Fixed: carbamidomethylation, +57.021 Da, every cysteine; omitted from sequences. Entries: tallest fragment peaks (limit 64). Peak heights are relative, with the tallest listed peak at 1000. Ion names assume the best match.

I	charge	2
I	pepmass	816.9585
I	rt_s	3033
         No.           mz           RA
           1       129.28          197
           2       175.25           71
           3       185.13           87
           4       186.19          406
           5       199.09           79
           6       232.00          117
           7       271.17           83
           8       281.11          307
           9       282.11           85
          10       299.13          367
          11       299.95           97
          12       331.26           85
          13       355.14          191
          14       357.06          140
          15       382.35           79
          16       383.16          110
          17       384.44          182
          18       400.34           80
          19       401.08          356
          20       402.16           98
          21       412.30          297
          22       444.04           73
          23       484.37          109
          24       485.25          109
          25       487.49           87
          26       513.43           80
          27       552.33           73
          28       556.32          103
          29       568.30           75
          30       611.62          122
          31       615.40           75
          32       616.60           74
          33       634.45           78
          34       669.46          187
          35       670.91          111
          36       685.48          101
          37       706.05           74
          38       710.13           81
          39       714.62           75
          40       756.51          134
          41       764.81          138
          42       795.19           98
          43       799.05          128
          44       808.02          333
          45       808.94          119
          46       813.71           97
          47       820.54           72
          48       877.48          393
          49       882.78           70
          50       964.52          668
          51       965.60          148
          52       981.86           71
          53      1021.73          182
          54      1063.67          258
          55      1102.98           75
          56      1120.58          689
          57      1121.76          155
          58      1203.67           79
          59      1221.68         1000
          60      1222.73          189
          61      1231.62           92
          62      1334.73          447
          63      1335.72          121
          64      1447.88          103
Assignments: 175.25 (y1 +R); 331.26 (y3 +VG); 487.49 (y5 +GV); 634.45 (y6 +F); 820.54 (y8 +GE); 877.48 (y9 +G); 964.52 (y10 +S); 1063.67 (y11 +V); 1120.58 (y12 +G); 1221.68 (y13 +T); 611.62 (y13^2); 1334.73 (y14 +I); 1447.88 (y15 +I); 186.19 (b2 +GK); 299.13 (b3 +I); 412.30 (b4 +I); 513.43 (b5 +T); 669.46 (b7 +GV); 756.51 (b8 +S); 281.11 (b3-18); 552.33 (b6-18); 271.17 (a3); 808.02 (precursor-18^2); 965.60 (y10+i); 1121.76 (y12+i); 1222.73 (y13+i); 1335.72 (y14+i)
First choice: GKIITGVSGGEFGVVGR [near certain, 99%]
Precursor mass error: +1.8 ppm
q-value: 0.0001

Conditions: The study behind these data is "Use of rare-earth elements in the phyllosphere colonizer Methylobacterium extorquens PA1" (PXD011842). The sample was taken from Methylorubrum extorquens PA1. The protease used was trypsin. Measured on Orbitrap Fusion (HCD). The fragment scans are low resolution (about ±0.5 m/z).